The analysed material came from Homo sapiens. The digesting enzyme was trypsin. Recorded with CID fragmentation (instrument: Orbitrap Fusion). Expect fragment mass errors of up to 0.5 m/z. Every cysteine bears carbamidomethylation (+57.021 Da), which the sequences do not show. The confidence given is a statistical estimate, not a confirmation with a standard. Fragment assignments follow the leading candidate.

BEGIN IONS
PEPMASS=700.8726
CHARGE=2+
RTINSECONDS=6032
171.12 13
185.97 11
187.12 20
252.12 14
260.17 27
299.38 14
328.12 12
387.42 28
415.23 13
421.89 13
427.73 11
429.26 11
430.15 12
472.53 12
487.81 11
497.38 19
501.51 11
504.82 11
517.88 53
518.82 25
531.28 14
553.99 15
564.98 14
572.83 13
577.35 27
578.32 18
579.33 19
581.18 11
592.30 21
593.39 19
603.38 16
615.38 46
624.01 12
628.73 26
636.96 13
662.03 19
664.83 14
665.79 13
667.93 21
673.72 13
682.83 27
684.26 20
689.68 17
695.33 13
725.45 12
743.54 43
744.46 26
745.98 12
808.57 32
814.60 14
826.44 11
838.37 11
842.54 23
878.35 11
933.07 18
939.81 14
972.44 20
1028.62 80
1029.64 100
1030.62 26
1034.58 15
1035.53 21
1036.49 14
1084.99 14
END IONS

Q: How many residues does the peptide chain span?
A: The peptide is 13 residues long.

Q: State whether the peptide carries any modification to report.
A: Nope.

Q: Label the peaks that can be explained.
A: {"387.42": "y3 +LVR", "615.38": "y5 +DL", "743.54": "y6 +Q", "842.54": "y7 +V", "421.89": "y7++", "1028.62": "y9 +GE", "260.17": "b3 +GDS", "430.15": "b5 +LG", "725.45": "y6-H2O", "744.46": "y6 M+1"}

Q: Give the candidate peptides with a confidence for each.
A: GDSLGEVQDLLVR
How sure: confident, 99%
Other contenders: none close